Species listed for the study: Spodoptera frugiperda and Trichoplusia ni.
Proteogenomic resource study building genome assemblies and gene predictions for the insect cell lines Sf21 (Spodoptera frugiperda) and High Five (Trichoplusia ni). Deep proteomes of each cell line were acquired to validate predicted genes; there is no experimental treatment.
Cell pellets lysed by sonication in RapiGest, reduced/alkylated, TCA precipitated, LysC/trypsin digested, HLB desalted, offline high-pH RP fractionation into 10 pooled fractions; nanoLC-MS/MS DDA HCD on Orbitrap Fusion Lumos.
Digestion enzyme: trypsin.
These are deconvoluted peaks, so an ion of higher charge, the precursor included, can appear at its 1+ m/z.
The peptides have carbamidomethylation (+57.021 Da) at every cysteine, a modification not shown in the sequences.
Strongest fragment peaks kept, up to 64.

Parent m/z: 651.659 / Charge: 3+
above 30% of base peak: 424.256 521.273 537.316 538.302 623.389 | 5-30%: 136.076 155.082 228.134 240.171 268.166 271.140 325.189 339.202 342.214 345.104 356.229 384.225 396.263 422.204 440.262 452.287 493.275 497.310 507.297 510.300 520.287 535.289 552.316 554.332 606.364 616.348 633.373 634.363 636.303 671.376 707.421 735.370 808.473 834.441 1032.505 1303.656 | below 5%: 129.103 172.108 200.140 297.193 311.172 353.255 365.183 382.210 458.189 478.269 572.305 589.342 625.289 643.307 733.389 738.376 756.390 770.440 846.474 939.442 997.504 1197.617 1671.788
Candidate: ETALNNLEAYVVDVQM(+15.99)K
Posterior probability: 99%
Mods: oxidation on M16 | Calculated mass: 1951.9561 Da | Matched intensity: 19% | Bonds covered: 8 of 16 | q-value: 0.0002 | Measured neutral mass: 1951.955 Da
Annotated peaks: {"y3": 422.204, "y4": 521.273, "y5": 636.303, "y6": 735.370, "y7": 834.441, "y8": 997.504, "b6": 643.307, "b7": 756.390, "y1-H2O": 129.103, "y5-CH4SO": 572.305, "y6-CH4SO": 671.376, "y7-CH4SO": 770.440, "b6-H2O": 625.289, "b7-H2O": 738.376, "b9-NH3": 939.442, "immonium Y": 136.076}